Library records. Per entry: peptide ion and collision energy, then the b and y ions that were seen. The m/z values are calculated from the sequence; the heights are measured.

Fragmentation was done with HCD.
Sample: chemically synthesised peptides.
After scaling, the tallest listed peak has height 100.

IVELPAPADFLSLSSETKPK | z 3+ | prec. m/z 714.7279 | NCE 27
213.1598  24 = b_2
244.1656  4 = y_2
342.2024  32 = b_3
455.2864  5 = b_4
689.3828  1 = y_6
760.4037  28 = y_14(2+)
776.4149  3 = y_7
795.9223  4 = y_15(2+)
844.4487  100 = y_16(2+)
889.4989  1 = y_8
900.9907  13 = y_17(2+)
965.5120  17 = y_18(2+)
976.5309  4 = y_9
1015.0463  2 = y_19(2+)
1089.6150  2 = y_10
1236.6835  2 = y_11
1519.8003  3 = y_14

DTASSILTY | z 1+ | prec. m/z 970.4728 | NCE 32
182.0812  12 = y_1
217.0819  84 = b_2
283.1288  64 = y_2
288.1190  100 = b_3
375.1510  84 = b_4
396.2129  12 = y_3
462.1831  52 = b_5
575.2672  64 = b_6
688.3512  20 = b_7
789.3989  8 = b_8

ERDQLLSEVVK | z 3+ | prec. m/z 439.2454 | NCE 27
147.1128  11 = y_1
173.1284  4 = y_3(2+)
246.1812  15 = y_2
265.1219  6 = b_4(2+)
281.1658  2 = y_5(2+)
286.1510  1 = b_2
321.6639  4 = b_5(2+)
337.7078  4 = y_6(2+)
345.2496  11 = y_3
401.1779  6 = b_3
474.2922  10 = y_4
529.2365  74 = b_4
561.3243  100 = y_5
642.3206  71 = b_5
674.4083  49 = y_6
755.4046  4 = b_6
787.4924  3 = y_7
971.4792  2 = b_8

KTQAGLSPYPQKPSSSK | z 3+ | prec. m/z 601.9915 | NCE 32
147.1128  6 = y_1
230.1499  3 = b_2
234.1448  3 = y_2
317.1819  2 = y_6(2+)
321.1768  4 = y_3
343.6952  8 = b_7(2+)
392.2216  10 = b_8(2+)
408.2089  3 = y_4
429.2456  3 = b_4
429.7376  71 = y_8(2+)
486.2671  4 = b_5
505.2617  53 = y_5
511.2693  3 = y_9(2+)
522.2797  1 = b_10(2+)
559.7957  13 = y_10(2+)
599.3511  14 = b_6
603.3117  9 = y_11(2+)
633.3566  21 = y_6
650.3564  3 = b_12(2+)
686.3832  61 = b_7
688.3644  8 = y_13(2+)
723.8830  8 = y_14(2+)
761.4152  9 = y_7
783.4359  2 = b_8
787.9123  5 = y_15(2+)
829.4308  3 = b_16(2+)
838.4361  10 = y_16(2+)
858.4680  100 = y_8
946.4993  21 = b_9
1021.5313  6 = y_9
1118.5841  11 = y_10
1171.6106  2 = b_11
1205.6161  4 = y_11
1446.7587  1 = y_14

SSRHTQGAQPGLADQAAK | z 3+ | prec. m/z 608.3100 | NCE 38
147.1128  14 = y_1
218.1499  16 = y_2
234.6193  4 = b_4(2+)
285.1432  9 = b_5(2+)
289.1870  14 = y_3
331.1725  23 = b_3
349.1725  29 = b_6(2+)
377.6832  99 = b_7(2+)
413.2017  54 = b_8(2+)
417.2456  31 = y_4
435.7376  23 = y_9(2+)
468.2314  29 = b_4
477.2310  30 = b_9(2+)
532.2725  26 = y_5
554.2681  8 = b_11(2+)
569.2791  16 = b_5
603.3097  42 = y_6
610.8102  2 = b_12(2+)
697.3376  16 = b_6
716.3937  17 = y_7
754.3591  24 = b_7
773.4152  45 = y_8
825.3962  72 = b_8
870.4680  100 = y_9
953.4548  41 = b_9

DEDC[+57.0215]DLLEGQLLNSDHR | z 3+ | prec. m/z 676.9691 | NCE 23
175.1190  2 = y_1
245.0768  39 = b_2
312.1779  3 = y_2
314.6435  1 = y_5(2+)
360.1038  12 = b_3
371.1855  2 = y_6(2+)
427.7276  2 = y_7(2+)
491.7569  1 = y_8(2+)
514.2368  3 = y_4
520.1344  3 = b_4
520.2676  11 = y_9(2+)
584.7889  18 = y_10(2+)
628.2798  7 = y_5
635.1614  4 = b_5
641.3309  31 = y_11(2+)
697.8730  18 = y_12(2+)
741.3638  6 = y_6
748.2454  4 = b_6
755.3864  32 = y_13(2+)
835.4017  32 = y_14(2+)
854.4479  4 = y_7
861.3295  2 = b_7
892.9152  100 = y_15(2+)
990.3721  1 = b_8
1039.5280  4 = y_9
1168.5706  2 = y_10

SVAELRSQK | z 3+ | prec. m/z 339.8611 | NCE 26
147.1128  8 = y_1
187.1077  10 = b_2
258.1448  2 = b_3
316.1979  11 = y_5(2+)
362.2034  2 = y_3
372.2060  2 = b_7(2+)
380.7192  10 = y_6(2+)
416.2378  100 = y_7(2+)
465.7720  7 = y_8(2+)
518.3045  5 = y_4
631.3886  20 = y_5
743.4046  3 = b_7
760.4312  8 = y_6
831.4683  3 = y_7

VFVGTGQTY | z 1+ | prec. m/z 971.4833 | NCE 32
182.0812  21 = y_1
247.1441  100 = b_2
283.1288  34 = y_2
346.2125  14 = b_3
403.2340  16 = b_4
411.1874  7 = y_3
504.2816  10 = b_5
561.3031  9 = b_6
569.2566  6 = y_5
626.2780  13 = y_6
689.3617  12 = b_7
725.3464  16 = y_7
790.4094  3 = b_8

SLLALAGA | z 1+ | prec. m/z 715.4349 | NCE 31
147.0764  3 = y_2
201.1234  30 = b_2
218.1135  10 = y_3
314.2074  90 = b_3
331.1976  9 = y_4
385.2445  100 = b_4
402.2347  4 = y_5
498.3286  22 = b_5
569.3657  5 = b_6